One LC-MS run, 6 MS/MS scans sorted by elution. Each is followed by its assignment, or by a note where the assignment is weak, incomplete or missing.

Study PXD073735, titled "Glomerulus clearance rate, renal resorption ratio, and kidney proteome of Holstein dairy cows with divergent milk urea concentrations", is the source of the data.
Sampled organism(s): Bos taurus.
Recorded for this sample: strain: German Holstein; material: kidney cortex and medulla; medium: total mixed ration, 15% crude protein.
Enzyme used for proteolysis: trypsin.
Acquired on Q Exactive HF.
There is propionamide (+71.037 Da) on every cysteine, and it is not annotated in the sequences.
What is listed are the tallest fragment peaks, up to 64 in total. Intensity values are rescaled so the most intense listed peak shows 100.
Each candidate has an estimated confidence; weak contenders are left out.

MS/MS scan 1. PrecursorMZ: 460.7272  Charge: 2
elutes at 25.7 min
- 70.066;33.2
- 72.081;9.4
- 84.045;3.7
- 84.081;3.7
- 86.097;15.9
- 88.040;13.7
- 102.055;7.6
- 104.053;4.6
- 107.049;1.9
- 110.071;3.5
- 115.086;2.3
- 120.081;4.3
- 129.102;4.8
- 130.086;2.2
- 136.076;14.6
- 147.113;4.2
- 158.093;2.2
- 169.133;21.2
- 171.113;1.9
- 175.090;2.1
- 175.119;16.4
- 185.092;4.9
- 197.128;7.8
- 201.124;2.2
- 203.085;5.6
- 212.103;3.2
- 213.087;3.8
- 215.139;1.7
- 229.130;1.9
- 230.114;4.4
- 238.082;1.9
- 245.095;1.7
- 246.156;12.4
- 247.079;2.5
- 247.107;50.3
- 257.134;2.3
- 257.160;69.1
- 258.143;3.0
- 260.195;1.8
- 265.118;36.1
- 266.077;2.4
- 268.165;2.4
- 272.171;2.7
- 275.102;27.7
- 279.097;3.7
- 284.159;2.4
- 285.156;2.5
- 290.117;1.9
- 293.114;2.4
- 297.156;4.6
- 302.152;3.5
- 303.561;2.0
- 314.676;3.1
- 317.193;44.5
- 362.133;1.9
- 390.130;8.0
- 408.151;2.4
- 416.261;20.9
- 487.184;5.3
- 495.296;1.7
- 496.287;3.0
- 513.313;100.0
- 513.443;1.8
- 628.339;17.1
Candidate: EYDPVAAR [high]
Mass error: -0.1 ppm
Matched intensity: 76%
Protein's organism: Bos taurus
Observed mass: 919.440 Da
Assignments:
* 70.066 = imm P
* 72.081 = imm V
* 84.045 = imm E-H2O
* 88.040 = imm D
* 102.055 = a1
* 136.076 = imm Y
* 158.093 = y1-NH3
* 169.133 = int. PV-CO
* 171.113 = int. VA
* 175.119 = y1
* 185.092 = int. DP-CO
* 197.128 = int. PV
* 213.087 = int. DP
* 229.130 = y2-NH3
* 246.156 = y2
* 257.160 = y5 2+
* 265.118 = a2
* 268.165 = int. PVA
* 275.102 = b2-H2O
* 279.097 = int. YD
* 293.114 = b2
* 314.676 = y6 2+
* 317.193 = y3
* 390.130 = b3-H2O
* 416.261 = y4
* 487.184 = b4-H2O
* 496.287 = y5-NH3
* 513.313 = y5
* 628.339 = y6

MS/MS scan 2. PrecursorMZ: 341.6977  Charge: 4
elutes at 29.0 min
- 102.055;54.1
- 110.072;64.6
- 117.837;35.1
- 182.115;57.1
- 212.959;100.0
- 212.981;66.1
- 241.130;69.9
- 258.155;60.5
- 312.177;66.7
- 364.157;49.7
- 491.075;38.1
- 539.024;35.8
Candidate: TRLEQLPEHIK [low]
Observed mass: 1362.762 Da
Assignments:
* 102.055 = imm E
* 110.072 = imm H
* 241.130 = b2-NH3
* 258.155 = b2
* 312.177 = y5 2+

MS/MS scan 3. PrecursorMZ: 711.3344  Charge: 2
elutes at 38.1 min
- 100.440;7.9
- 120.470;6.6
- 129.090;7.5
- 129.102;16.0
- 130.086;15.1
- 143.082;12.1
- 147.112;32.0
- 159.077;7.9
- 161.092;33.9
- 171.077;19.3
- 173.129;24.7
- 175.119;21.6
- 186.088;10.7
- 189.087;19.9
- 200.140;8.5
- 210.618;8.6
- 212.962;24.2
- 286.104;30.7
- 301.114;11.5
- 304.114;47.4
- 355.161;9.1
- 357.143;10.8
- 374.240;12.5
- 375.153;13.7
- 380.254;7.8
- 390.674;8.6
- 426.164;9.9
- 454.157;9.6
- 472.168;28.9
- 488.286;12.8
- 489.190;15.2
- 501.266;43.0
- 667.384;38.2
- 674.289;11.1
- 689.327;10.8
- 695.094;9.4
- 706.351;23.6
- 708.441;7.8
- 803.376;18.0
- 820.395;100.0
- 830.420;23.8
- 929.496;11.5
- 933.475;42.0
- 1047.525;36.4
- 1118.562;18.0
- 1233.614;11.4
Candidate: SDTARASDWSTPK [low] or STDARASDWSTPK [very low] or SSAENEAVTQMVR [very low]
Observed mass: 1420.654 Da
Assignments (top candidate):
* 129.102 = y1-H2O
* 130.086 = y1-NH3
* 147.112 = y1
* 286.104 = b3-H2O
* 304.114 = b3
* 357.143 = b4-H2O
* 375.153 = b4
* 689.327 = b7
* 820.395 = y7
* 1047.525 = y9
* 1118.562 = y10

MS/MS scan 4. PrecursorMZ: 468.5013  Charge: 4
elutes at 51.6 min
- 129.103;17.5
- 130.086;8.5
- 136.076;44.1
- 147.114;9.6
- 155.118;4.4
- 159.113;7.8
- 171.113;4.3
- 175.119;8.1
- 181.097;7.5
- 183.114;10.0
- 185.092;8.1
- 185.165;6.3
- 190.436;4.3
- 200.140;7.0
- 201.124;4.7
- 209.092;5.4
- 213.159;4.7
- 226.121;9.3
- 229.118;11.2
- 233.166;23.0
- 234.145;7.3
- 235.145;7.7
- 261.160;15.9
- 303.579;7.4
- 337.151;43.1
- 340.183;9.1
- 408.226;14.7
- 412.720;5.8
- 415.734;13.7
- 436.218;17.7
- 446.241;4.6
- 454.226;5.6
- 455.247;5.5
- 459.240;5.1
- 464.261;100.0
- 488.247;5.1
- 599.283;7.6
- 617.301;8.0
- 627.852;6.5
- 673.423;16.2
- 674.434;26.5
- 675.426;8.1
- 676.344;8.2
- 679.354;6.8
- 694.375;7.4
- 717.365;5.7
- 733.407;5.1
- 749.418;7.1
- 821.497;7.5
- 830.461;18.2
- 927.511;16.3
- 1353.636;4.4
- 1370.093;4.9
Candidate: EPQVYVLDPPKEELSK [fairly high]
Mass error: +2.0 ppm
Matched intensity: 63%
Observed mass: 1869.976 Da
Assignments:
* 129.103 = y1-H2O
* 130.086 = y1-NH3
* 136.076 = imm Y
* 147.114 = y1
* 183.114 = int. LS-H2O
* 185.165 = int. VL-CO
* 201.124 = int. LS
* 209.092 = b2-H2O
* 213.159 = int. VL
* 226.121 = int. PQ
* 229.118 = int. LD
* 234.145 = y2
* 337.151 = b3-H2O
* 415.734 = y7 2+
* 436.218 = b4-H2O
* 454.226 = b4
* 455.247 = y8-H2O 2+
* 459.240 = y4-NH3
* 464.261 = y8 2+
* 488.247 = int. PQVY
* 599.283 = b5-H2O
* 617.301 = b5
* 627.852 = y11 2+
* 694.375 = int. PPKEEL
* 733.407 = y6
* 830.461 = y7
* 927.511 = y8

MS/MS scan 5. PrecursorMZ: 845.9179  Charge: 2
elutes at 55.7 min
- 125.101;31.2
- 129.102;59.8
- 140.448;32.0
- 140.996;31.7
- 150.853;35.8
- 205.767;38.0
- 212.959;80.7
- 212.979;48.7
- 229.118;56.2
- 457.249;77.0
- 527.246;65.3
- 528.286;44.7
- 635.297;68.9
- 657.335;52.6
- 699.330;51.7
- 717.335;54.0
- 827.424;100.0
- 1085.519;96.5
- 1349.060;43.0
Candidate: VEYTLGEELEAPGQR [fairly high]
Mass error: +0.2 ppm
Matched intensity: 31%
Protein's organism: Bos taurus
Observed mass: 1689.821 Da
Assignments:
* 229.118 = b2
* 457.249 = y4
* 528.286 = y5
* 657.335 = y6
* 1085.519 = y10

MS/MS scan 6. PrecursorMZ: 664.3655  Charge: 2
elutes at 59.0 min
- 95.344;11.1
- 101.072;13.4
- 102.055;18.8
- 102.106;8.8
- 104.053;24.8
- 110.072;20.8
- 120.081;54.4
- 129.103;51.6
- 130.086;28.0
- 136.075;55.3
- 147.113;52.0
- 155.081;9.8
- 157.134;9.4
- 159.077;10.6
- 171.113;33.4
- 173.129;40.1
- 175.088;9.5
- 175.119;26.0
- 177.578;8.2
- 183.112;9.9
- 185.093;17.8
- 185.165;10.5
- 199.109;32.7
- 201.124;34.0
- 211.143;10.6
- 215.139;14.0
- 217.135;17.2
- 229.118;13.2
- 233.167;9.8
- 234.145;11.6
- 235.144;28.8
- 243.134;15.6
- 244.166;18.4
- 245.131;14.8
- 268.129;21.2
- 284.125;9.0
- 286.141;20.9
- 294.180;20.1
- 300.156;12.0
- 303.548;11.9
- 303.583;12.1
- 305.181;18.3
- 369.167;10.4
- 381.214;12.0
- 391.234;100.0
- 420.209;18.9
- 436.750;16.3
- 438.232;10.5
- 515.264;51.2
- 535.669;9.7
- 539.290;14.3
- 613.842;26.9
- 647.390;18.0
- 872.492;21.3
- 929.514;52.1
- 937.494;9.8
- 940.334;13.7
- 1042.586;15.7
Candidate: TPSLGPEAAIPFK [high]
Mass error: -1.4 ppm
Matched intensity: 60%
Protein's organism: Bos taurus
Observed mass: 1326.716 Da
Assignments:
* 102.055 = imm E
* 120.081 = imm F
* 129.103 = y1-H2O
* 130.086 = y1-NH3
* 147.113 = y1
* 155.081 = int. GP
* 171.113 = a2
* 173.129 = int. SL-CO
* 183.112 = int. SL-H2O
* 185.093 = int. PS
* 199.109 = b2
* 201.124 = int. SL
* 211.143 = int. IP
* 217.135 = int. PF-CO
* 245.131 = int. PF
* 268.129 = b3-H2O
* 284.125 = int. GPE
* 286.141 = b3
* 294.180 = y2
* 381.214 = b4-H2O
* 391.234 = y3
* 436.750 = y8 2+
* 438.232 = b5-H2O
* 613.842 = y12 2+
* 872.492 = y8
* 929.514 = y9
* 937.494 = b10
* 1042.586 = y10